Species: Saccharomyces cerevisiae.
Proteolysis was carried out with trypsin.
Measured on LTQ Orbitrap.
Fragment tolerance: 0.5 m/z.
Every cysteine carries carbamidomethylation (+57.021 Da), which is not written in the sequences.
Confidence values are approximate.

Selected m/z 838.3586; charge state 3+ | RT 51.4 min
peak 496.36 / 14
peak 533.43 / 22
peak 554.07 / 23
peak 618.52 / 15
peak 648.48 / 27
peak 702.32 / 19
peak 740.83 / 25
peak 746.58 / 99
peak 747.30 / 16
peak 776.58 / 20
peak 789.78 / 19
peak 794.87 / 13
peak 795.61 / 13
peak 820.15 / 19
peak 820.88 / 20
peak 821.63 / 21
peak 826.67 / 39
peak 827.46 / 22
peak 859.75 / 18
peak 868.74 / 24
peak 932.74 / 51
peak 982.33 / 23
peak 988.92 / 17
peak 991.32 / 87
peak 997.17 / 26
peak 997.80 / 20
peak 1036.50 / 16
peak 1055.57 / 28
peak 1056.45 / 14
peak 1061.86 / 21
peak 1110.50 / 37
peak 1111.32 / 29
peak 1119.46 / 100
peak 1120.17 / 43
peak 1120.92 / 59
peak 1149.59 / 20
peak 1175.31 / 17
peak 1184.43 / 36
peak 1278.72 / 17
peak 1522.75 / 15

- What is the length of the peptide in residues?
  The peptide is 20 residues long.

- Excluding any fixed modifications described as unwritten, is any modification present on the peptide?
  No, nothing to report.

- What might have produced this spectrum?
  1) FEDEEKEEIEEDNTKDEEQK (0.99)

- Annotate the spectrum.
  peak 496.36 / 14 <y8(2+)>
peak 533.43 / 22 <y4>
peak 554.07 / 23 <y9(2+)>
peak 618.52 / 15 <y10(2+)>
peak 648.48 / 27 <y5>
peak 702.32 / 19 <?>
peak 740.83 / 25 <?>
peak 746.58 / 99 <y18(3+)>
peak 747.30 / 16 <b18(3+)>
peak 776.58 / 20 <y6>
peak 789.78 / 19 <y19(3+) or b19(3+)>
peak 794.87 / 13 <?>
peak 795.61 / 13 <?>
peak 820.15 / 19 <?>
peak 820.88 / 20 <?>
peak 821.63 / 21 <?>
peak 826.67 / 39 <?>
peak 827.46 / 22 <?>
peak 859.75 / 18 <?>
peak 868.74 / 24 <y14(2+)>
peak 932.74 / 51 <y15(2+)>
peak 982.33 / 23 <?>
peak 988.92 / 17 <?>
peak 991.32 / 87 <b16(2+)>
peak 997.17 / 26 <y16(2+)>
peak 997.80 / 20 <?>
peak 1036.50 / 16 <b8>
peak 1055.57 / 28 <b17(2+)>
peak 1056.45 / 14 <?>
peak 1061.86 / 21 <y17(2+)>
peak 1110.50 / 37 <?>
peak 1111.32 / 29 <?>
peak 1119.46 / 100 <y18(2+)>
peak 1120.17 / 43 <b18(2+)>
peak 1120.92 / 59 <?>
peak 1149.59 / 20 <b9>
peak 1175.31 / 17 <b19-H2O(2+) or y19-NH3(2+)>
peak 1184.43 / 36 <b19(2+)>
peak 1278.72 / 17 <b10>
peak 1522.75 / 15 <b12>

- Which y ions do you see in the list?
  y4, y5, y6, y8, y9, y10, y14, y15, y16, y17 and y18.